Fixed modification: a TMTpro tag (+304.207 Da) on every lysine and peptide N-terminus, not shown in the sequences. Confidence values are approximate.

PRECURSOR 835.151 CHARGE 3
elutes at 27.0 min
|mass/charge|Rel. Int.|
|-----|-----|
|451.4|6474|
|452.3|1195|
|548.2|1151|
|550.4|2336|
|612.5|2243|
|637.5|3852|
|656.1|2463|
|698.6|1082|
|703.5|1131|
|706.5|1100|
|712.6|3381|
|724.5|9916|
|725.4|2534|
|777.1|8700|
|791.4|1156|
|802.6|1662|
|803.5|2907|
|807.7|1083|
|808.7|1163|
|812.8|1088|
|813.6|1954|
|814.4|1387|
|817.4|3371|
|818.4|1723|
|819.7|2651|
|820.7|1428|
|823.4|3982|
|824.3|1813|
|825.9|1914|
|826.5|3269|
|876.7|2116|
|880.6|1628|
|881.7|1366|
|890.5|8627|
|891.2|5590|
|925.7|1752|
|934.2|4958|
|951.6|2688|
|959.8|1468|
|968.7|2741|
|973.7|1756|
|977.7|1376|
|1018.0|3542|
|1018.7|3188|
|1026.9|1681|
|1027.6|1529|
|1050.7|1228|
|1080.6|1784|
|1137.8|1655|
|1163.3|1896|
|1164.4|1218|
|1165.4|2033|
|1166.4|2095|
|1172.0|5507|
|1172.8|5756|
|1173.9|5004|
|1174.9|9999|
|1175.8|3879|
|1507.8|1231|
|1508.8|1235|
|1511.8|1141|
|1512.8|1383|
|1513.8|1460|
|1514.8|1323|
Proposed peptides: {"VKEEESLENISSVK": "high"}
Modifications: only the fixed ones; Monoisotopic mass: 2502.4363 Da; Intensity explained: 40%; Cleavages seen: 10 of 13; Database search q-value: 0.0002; From protein: Rab3 GTPase-activating protein catalytic subunit (RAB3GAP1, Q15042); Taxon: Homo sapiens
Identified fragments: y1 451.4 | y2 550.4 | y3 637.5 | y4 724.5 | y6 951.6 | y7 1080.6 | y13++ 1050.7 | b4++ 548.2 | b5++ 612.5 | b6++ 656.1 | b7++ 712.6 | b8++ 777.1 | b10++ 890.5 | b11++ 934.2 | b12++ 977.7 | y4-H2O 706.5 | b7-H2O++ 703.5 | b12-H2O++ 968.7 | a2 808.7 | y1 iso1 452.3 | y4 iso1 725.4

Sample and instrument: The specimen is from Homo sapiens. Digested with trypsin. Measured on Orbitrap Fusion Lumos (CID). MS2 resolution: low (0.5 m/z tolerance).